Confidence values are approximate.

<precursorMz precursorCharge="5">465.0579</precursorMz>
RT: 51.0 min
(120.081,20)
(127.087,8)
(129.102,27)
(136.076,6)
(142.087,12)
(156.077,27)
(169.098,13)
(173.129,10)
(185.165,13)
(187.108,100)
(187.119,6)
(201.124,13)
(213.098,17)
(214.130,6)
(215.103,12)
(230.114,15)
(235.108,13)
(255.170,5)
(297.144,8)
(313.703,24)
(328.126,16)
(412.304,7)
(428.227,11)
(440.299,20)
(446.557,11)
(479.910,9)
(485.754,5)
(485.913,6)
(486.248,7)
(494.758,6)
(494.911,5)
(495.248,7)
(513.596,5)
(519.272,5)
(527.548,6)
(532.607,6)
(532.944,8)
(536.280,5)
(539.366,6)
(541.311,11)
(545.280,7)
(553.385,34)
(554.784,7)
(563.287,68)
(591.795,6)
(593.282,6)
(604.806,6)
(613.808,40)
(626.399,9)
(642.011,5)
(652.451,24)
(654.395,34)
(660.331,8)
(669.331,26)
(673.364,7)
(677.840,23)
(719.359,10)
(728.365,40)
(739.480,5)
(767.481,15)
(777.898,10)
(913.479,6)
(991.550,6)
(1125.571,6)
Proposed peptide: DVGRLLIVTQTPARAHKHDGH
Posterior probability: 99%
Elemental formula: C100H165N35O29
Calculated monoisotopic mass: 2320.2512 Da
Precursor error: +0.8 ppm
Explained intensity: 64%
From protein: La-related protein 1-like (LOC113508673, A0A7E5X2W4)
Location: 835-855
Protein's organism: Trichoplusia ni
Measured neutral mass: 2320.253 Da
What each peak is:
* 156.08 = y1
* 169.10 = PA internal
* 173.13 = VT-28 internal
* 187.11 = a2
* 201.12 = VT internal
* 213.10 = y2
* 214.13 = GR internal
* 215.10 = b2
* 230.11 = TQ internal
* 297.14 = y5^2
* 328.13 = y3
* 428.23 = b4
* 440.30 = GRLL internal
* 485.91 = y13^3
* 486.25 = y13^3 13C
* 541.31 = b5
* 563.29 = y10^2
* 593.28 = y5
* 604.81 = y11-18^2
* 613.81 = y11^2
* 626.40 = a6
* 654.40 = b6
* 669.33 = y12-17^2
* 677.84 = y12^2
* 719.36 = y13-18^2
* 728.37 = y13^2
* 739.48 = a7
* 767.48 = b7
* 777.90 = y14^2
* 1125.57 = y10

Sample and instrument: This one is from Trichoplusia ni. Recorded for this sample: strain: High Five cells; material: purified recombinant human UBR4/KCMF1/CALM1 complex with copurified insect proteins; extract: HisTrap affinity and size-exclusion purification. Protease used: Asp-N. MS/MS on Orbitrap Exploris 480, fragmentation by HCD.